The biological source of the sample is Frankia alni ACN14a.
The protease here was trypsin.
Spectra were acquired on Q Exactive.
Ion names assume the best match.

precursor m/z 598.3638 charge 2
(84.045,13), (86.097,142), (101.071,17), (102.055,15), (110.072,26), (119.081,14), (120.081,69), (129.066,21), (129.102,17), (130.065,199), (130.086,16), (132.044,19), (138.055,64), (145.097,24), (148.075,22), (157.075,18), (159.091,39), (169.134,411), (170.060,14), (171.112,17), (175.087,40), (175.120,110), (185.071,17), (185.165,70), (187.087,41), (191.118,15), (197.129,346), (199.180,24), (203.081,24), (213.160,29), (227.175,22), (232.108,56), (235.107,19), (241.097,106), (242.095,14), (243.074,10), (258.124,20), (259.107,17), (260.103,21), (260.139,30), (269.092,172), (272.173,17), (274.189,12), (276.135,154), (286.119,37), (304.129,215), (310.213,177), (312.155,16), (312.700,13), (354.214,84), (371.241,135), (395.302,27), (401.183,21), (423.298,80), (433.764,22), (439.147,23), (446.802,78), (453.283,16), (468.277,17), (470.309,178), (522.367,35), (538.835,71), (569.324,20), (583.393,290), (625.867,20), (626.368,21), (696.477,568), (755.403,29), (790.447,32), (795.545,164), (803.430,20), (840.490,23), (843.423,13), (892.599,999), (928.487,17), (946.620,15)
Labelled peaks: {"y8": 892.60, "y6": 696.48, "internal PV-CO": 169.13, "internal PV": 197.13, "y5": 583.39, "b2": 304.13, "y4": 470.31, "internal PVL": 310.21, "y7": 795.55, "a2": 276.14, "imm L/I": 86.10, "y3": 371.24, "y1": 175.12, "y3-NH3": 354.21, "internal PVLI": 423.30, "y8++": 446.80, "internal VL-CO": 185.17, "imm W": 159.09, "b2-H2O": 286.12, "internal PVLIV": 522.37, "internal VL": 213.16, "internal LI-CO": 199.18, "internal LI": 227.18, "b3": 401.18, "y4-NH3": 453.28, "y2": 274.19}
Peptide call: TW[Oxidation]PVLIVPVR
P(correct): 75%
Close rivals: none
Precursor neutral mass: 1194.713 Da